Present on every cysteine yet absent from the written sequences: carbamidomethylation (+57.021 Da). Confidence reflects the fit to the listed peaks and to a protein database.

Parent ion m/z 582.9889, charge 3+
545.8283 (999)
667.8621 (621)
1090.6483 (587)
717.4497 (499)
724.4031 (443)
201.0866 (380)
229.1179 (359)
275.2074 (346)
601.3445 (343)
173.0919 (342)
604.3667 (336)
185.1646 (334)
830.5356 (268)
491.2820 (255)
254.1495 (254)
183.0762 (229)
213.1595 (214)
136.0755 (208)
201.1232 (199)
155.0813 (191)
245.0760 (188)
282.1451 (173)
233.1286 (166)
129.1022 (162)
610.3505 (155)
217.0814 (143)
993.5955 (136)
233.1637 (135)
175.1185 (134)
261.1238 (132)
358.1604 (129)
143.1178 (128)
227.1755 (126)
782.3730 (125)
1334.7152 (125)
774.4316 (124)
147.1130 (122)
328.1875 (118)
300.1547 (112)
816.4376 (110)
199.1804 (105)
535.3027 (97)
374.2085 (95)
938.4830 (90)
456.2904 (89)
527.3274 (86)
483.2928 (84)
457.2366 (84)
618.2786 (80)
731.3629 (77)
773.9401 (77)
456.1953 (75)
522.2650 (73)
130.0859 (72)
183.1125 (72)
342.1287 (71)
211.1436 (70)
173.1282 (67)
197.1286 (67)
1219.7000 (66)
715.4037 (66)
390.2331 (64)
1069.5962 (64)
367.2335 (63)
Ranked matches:
#1 EAVLDEPYILLTDKK	0.99
Mods: none
Calculated monoisotopic mass: 1745.9451 Da
Error: -0.1 ppm
Matched intensity: 80%
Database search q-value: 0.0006
Peptide ends: one end was not made by the enzyme
Annotation:
ion	m/z
y1-H2O	129.1022
y1-NH3	130.0859
imm. Y	136.0755
y1	147.1130
a2	173.0919
b2-H2O	183.0762
int. VL-CO	185.1646
int. IL-CO	199.1804
b2	201.0866
int. LD-CO	201.1232
int. VL	213.1595
int. TD	217.0814
int. IL	227.1755
int. LD	229.1179
int. PY-CO	233.1286
int. DE	245.0760
int. PY	261.1238
y2	275.2074
b3-H2O	282.1451
b3	300.1547
int. VLD	328.1875
int. DEP	342.1287
int. LDE	358.1604
int. PYI	374.2085
y3	390.2331
y4	491.2820
y9++	545.8283
y10-H2O++	601.3445
y5	604.3667
y10++	610.3505
y11++	667.8621
y12-H2O++	715.4037
y6	717.4497
y12++	724.4031
y13++	773.9401
y7	830.5356
y8	993.5955
y9	1090.6483
y10	1219.7000
y11	1334.7152

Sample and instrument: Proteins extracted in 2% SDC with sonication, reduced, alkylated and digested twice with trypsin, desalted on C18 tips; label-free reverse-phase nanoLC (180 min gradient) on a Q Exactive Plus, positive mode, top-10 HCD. The sample: organism: Synechococcus; treatment: uninfected. Cleavage enzyme: trypsin. Peptide fragmentation: HCD.